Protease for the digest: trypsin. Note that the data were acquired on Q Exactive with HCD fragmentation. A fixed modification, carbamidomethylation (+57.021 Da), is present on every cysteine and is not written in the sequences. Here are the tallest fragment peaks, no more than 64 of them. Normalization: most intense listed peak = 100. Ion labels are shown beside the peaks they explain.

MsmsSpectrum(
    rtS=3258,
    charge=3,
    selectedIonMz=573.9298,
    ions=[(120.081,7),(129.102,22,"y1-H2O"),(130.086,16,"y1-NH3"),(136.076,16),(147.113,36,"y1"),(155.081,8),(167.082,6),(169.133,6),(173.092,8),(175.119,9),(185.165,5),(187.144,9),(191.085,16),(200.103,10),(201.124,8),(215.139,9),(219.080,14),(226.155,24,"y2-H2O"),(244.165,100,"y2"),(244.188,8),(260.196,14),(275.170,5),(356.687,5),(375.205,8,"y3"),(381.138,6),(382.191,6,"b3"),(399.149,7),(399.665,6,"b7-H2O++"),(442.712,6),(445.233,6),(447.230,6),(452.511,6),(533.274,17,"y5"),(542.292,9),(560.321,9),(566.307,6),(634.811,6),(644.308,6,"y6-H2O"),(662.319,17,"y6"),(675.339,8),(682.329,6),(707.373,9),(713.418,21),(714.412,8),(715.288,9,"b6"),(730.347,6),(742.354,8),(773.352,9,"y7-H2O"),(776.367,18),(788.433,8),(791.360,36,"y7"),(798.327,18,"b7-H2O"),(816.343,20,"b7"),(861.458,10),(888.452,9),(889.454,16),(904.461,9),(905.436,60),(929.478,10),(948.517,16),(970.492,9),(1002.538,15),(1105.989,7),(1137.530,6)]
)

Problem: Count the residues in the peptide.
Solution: A total of 15 residues.

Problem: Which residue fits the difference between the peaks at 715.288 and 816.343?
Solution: The gap equals 101.055 and corresponds to threonine (T), which has a residue mass of 101.048.

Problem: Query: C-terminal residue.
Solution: Lysine, written K.

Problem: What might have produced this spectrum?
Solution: LMHM[Oxidation]ADTIEEGTMPK (90%); else LM[Oxidation]HMADTIEEGTMPK (5%)
The fragments leave the site open.

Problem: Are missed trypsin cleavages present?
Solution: It has none.

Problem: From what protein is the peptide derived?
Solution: Guanine nucleotide-binding protein G(t) subunit alpha-1 (Gnat1, P20612), residues 103 to 117.

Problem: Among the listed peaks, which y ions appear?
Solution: y1, y2, y3, y5, y6 and y7.